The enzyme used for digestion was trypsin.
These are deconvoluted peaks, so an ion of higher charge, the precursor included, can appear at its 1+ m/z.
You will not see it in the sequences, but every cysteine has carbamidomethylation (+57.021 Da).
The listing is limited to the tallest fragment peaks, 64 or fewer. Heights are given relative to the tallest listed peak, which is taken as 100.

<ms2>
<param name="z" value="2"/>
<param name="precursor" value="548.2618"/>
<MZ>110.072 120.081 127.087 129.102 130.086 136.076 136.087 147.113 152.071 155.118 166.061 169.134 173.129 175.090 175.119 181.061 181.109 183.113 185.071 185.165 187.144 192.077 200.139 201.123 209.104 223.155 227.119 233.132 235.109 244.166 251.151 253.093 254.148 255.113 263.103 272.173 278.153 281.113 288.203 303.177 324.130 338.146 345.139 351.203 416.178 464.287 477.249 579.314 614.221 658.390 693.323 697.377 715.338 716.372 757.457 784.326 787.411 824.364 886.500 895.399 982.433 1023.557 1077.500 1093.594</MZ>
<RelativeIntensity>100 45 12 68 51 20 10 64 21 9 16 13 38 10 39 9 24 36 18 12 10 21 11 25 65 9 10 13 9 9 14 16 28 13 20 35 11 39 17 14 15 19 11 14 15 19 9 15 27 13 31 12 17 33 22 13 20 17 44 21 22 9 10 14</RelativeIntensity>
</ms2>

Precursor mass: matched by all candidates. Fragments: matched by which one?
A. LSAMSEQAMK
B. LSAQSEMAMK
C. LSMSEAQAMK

A, namely LSAMSEQAMK. Ion types: b and y; matched: 8 for A, 6 for B and 6 for C.

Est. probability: 0.99
Fragment assignments: 147.113 y1; 278.153 y2; 477.249 y4; 693.323 y6; 824.364 y7; 895.399 y8; 982.433 y9; 201.123 b2; 129.102 y1-H2O; 130.086 y1-NH3; 183.113 b2-H2O; 254.148 b3-H2O; 173.129 a2; 244.166 a3; 345.139 internal SEQ; 416.178 internal SEQA